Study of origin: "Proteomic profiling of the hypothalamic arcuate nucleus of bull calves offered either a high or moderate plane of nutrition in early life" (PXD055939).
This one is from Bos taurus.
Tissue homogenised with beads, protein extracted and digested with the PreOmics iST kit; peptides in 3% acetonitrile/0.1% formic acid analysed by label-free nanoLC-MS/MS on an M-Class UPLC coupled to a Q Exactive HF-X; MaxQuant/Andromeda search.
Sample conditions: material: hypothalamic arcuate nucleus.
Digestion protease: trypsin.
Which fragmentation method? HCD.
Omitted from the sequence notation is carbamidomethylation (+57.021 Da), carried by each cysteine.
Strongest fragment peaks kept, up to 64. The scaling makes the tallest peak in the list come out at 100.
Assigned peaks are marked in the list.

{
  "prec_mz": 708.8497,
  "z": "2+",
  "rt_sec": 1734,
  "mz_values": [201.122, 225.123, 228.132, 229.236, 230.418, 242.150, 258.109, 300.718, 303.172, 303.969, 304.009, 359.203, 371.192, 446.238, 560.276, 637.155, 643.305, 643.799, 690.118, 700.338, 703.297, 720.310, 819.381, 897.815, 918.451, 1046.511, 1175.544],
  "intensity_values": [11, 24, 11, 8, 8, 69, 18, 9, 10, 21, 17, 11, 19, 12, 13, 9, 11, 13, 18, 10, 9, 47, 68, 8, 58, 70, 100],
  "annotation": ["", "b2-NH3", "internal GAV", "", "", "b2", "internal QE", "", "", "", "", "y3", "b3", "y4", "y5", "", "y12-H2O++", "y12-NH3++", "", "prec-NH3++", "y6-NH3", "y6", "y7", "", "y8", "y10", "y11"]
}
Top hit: LQEGAVVCNSPSR - 0.99
Modified residues: only the fixed ones | Theoretical neutral mass: 1415.6827 Da | Precursor mass error: +1.5 ppm | Explained intensity: 82% | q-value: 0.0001 | From protein: Plexin-B2 (PLXNB2, G3X755) | Residues: 664-676 | Measured neutral mass: 1415.685 Da | Residues whose order the peaks leave open: L1-Q2, G4-A5, P11-R13